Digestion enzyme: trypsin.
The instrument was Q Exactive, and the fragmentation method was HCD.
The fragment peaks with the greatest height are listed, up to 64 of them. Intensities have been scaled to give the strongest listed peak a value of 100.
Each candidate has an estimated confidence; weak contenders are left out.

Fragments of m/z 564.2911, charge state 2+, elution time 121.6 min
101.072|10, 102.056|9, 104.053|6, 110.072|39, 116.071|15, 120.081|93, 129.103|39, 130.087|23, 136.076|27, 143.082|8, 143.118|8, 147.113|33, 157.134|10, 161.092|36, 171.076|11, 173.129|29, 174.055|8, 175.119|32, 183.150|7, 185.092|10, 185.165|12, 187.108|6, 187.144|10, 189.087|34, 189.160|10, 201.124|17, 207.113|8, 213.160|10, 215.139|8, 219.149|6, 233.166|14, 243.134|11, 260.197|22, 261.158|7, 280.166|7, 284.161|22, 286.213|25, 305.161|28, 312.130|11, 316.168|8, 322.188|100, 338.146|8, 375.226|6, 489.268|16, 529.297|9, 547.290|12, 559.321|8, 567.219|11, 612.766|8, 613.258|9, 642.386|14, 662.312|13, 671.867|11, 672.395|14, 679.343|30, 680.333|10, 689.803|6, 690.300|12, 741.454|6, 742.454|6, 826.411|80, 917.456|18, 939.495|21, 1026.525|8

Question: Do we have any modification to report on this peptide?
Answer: Yes, the peptide bears oxidation to kynurenine on W5.

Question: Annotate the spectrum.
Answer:
147.113,y(1)
260.197,y(2)
375.226,y(3)
489.268,y(4)
679.343,y(5)
826.411,y(6)
939.495,y(7)
1026.525,y(8)
189.087,b(2)
129.103,y(1)-H2O
130.087,y(1)-NH3
662.312,y(5)-NH3
171.076,b(2)-H2O
284.161,b(3)-H2O
161.092,a(2)
567.219,internal-FW(kyn)ND
120.081,imm(F)

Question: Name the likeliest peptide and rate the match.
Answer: TSIFW(kyn)NDIK, probability 90%

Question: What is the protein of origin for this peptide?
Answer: Eukaryotic translation initiation factor 3 subunit B (EIF3B, A0A8V0ZC55, Gallus gallus), residues 300 to 308.

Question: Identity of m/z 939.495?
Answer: Peak at m/z 939.495, assigned y(7): the last 7 residues (IFWNDIK), charge 1+.

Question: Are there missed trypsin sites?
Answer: Count: 0.

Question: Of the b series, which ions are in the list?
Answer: b2.